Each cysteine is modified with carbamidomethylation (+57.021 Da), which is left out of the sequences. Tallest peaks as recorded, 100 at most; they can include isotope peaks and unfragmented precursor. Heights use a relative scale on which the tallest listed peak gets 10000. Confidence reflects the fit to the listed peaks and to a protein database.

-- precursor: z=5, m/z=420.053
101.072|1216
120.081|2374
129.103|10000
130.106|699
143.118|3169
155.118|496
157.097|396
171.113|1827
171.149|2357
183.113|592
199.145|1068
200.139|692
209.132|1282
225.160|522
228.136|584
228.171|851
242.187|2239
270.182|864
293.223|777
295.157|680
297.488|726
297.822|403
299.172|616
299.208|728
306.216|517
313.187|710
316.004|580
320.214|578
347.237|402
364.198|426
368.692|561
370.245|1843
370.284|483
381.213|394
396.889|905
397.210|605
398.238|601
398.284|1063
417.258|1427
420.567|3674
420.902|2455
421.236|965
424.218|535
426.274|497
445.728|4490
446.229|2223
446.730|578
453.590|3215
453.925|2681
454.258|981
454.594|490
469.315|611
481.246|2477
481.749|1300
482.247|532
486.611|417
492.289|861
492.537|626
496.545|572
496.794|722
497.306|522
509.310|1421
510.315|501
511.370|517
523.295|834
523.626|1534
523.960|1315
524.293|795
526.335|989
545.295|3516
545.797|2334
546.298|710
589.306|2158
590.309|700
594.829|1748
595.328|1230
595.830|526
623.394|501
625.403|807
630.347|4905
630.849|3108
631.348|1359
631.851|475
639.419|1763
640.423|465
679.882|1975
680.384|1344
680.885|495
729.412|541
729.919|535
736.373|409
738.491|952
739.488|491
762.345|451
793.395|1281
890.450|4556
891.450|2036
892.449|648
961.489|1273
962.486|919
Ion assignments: 417.258 is y3; 209.132 is y3^2+; 589.306 is y5; 295.157 is y5^2+; 736.373 is y6; 368.692 is y6^2+; 793.395 is y7; 890.450 is y8; 445.728 is y8^2+; 297.488 is y8^3+; 961.489 is y9; 481.246 is y9^2+; 545.295 is y10^2+; 594.829 is y11^2+; 396.889 is y11^3+; 630.347 is y12^2+; 679.882 is y13^2+; 453.590 is y13^3+; 729.412 is y14^2+; 486.611 is y14^3+; 242.187 is b2; 639.419 is b6; 320.214 is b6^2+; 738.491 is b7; 129.103 is y1-18; 225.160 is b2-17; 143.118 is internal GL-28; 157.097 is internal VG; 171.113 is internal GL; 171.149 is internal VV-28; 199.145 is internal VV; 200.139 is internal KA; 228.136 is internal QV; 228.171 is internal KV; 270.182 is internal VGL; 299.172 is internal GLQ; 299.208 is internal AVK; 370.245 is internal AVKA; 398.238 is internal VGLQ; 101.072 is Q immonium; 120.081 is F immonium; 130.106 is y1-18 isotope; 297.822 is y8^3+ isotope; 446.229 is y8^2+ isotope; 446.730 is y8^2+ 2nd isotope; 453.925 is y13^3+ isotope; 454.258 is y13^3+ 2nd isotope; 454.594 is y13^3+ 3rd isotope; 481.749 is y9^2+ isotope; 482.247 is y9^2+ 2nd isotope; 545.797 is y10^2+ isotope; 546.298 is y10^2+ 2nd isotope; 590.309 is y5 isotope; 595.328 is y11^2+ isotope; 595.830 is y11^2+ 2nd isotope; 630.849 is y12^2+ isotope; 631.348 is y12^2+ 2nd isotope; 631.851 is y12^2+ 3rd isotope; 640.423 is b6 isotope; 680.384 is y13^2+ isotope; 680.885 is y13^2+ 2nd isotope; 729.919 is y14^2+ isotope; 739.488 is b7 isotope; 891.450 is y8 isotope; 892.449 is y8 2nd isotope; 962.486 is y9 isotope
Hits:
1) LKVGLQVVAVKAPGFGDNRK (0.99)
Mods: none; Elemental formula: C95H162N28O25; Calculated mass: 2095.2266 Da; Share of listed intensity explained: 78%; Source protein: 60 kDa heat shock protein, mitochondrial (HSPD1, P10809); Residues: 291-310; Order not shown by the fragments: L1-K2, V3-Q6, G16-D17, N18-K20

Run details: The sample analysed here came from Homo sapiens. The sample: extract: K-GG peptide immunoprecipitation. Protease for the digest: trypsin. Precursors were fragmented using HCD.